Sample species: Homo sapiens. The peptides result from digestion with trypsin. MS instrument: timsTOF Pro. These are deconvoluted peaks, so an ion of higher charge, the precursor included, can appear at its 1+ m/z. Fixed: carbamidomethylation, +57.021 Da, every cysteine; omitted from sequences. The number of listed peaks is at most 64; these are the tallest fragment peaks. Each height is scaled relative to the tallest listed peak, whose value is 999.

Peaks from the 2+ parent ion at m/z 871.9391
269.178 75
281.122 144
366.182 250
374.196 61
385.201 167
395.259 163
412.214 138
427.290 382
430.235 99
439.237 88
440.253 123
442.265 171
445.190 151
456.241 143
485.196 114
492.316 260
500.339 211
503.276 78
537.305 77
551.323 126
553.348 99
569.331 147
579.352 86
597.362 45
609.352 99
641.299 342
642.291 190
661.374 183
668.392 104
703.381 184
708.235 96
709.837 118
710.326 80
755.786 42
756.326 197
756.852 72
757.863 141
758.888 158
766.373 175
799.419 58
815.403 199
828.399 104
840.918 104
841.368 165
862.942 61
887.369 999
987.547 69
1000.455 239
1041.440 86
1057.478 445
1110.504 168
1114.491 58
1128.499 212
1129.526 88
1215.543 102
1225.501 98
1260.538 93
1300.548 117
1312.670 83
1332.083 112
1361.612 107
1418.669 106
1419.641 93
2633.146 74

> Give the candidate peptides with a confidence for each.
IVLTTSAGIMDHEEAR (confidence 0.99)

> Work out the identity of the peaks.
427.290 [b4] | 597.362 [b6-H2O] | 641.299 [y5] | 668.392 [b7-H2O] | 756.326 [y6] | 756.852 [y14-H2O 2+] | 815.403 [y15 2+] | 862.942 [p-H2O 2+] | 887.369 [y7] | 987.547 [b10] | 1000.455 [y8] | 1057.478 [y9] | 1110.504 [y10-H2O] | 1128.499 [y10] | 1215.543 [y11]

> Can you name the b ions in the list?
b4 and b10.

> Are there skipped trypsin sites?
Zero.